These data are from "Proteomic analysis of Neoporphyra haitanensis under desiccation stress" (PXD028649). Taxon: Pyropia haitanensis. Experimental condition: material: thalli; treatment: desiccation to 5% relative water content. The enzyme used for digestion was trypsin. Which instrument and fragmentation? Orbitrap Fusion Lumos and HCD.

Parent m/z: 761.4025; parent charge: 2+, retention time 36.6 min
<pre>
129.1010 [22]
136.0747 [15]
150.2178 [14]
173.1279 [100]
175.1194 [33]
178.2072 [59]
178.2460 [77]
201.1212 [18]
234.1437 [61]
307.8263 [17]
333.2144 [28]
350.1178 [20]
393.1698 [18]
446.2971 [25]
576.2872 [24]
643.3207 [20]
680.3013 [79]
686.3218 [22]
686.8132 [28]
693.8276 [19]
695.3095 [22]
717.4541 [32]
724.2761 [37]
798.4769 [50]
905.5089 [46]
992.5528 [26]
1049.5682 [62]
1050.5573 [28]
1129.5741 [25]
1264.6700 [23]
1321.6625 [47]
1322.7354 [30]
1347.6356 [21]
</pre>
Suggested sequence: SLGGGTGSGMGTLLVSK - 99%
Elemental formula: C63H112N18O23S | Error: +2.4 ppm | Matched intensity: 43% | Bonds covered: 9 of 16 | Protein: Tubulin beta chain (TUBB1, Q84TG9) | Residues: 138-154 | Observed mass: 1520.790 Da | Termini: one end was not made by the enzyme | Order not shown by the fragments: S1-L2, G4-T6, G9-M10, G11-L13, S16-K17
Fragment assignments:
* 234.1437 = y2 +SK
* 333.2144 = y3 +V
* 446.2971 = y4 +L
* 717.4541 = y7 +GTL
* 905.5089 = y9 +GM
* 992.5528 = y10 +S
* 1049.5682 = y11 +G
* 1264.6700 = y14 +GGT
* 1321.6625 = y15 +G
* 201.1212 = b2 +SL
* 129.1010 = y1-H2O
* 173.1279 = a2